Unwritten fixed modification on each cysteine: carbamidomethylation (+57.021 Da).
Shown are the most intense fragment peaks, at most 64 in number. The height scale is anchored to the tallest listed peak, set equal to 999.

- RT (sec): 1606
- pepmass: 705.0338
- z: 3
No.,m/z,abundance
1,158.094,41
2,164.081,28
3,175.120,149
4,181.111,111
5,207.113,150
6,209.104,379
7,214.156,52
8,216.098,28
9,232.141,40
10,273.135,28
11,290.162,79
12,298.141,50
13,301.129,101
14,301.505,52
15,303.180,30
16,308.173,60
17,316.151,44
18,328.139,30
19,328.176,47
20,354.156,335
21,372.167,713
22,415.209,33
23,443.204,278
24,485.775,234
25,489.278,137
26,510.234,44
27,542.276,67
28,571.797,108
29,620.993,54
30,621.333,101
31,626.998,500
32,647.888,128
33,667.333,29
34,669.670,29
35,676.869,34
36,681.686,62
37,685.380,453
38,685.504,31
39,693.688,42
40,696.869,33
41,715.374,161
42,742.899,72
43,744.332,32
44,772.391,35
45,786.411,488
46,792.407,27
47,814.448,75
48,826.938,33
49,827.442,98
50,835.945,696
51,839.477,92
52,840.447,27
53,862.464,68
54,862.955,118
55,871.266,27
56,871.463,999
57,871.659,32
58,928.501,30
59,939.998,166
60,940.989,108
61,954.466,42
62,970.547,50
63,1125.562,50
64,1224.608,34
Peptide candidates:
  AYHAVSDKVGDRVPESVAGR (prob. 99%)
PTMs: none; Precursor mass error: +4.0 ppm; Matched intensity: 86%
Peaks accounted for: y1-NH3 (158.094) | y1 (175.120) | int HA-CO (181.111) | a2 (207.113) | int HA (209.104) | y2 (232.141) | int YH-CO (273.135) | int ESV-H2O (298.141) | int YH (301.129) | y3 (303.180) | int HAV (308.173) | int ESV (316.151) | b3-H2O (354.156) | b3 (372.167) | a4 (415.209) | b4 (443.204) | y9++ (485.775) | y5 (489.278) | b5 (542.276) | y11++ (571.797) | y12++ (621.333) | y18+++ (626.998) | y13-NH3++ (676.869) | y13++ (685.380) | y7 (715.374) | y14++ (742.899) | b7 (744.332) | y15++ (786.411) | y8 (814.448) | y16-H2O++ (826.938) | y16-NH3++ (827.442) | y16++ (835.945) | y17-H2O++ (862.464) | y17-NH3++ (862.955) | y17++ (871.463) | y18++ (939.998) | b9-NH3 (954.466) | y9 (970.547) | y11-NH3 (1125.562)

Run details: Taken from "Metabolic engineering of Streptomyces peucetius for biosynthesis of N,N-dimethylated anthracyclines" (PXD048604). The biological material was derived from Streptomyces peucetius subsp. caesius. Digestion of the proteins employed trypsin. Instrument and fragmentation method: Q Exactive HF, HCD.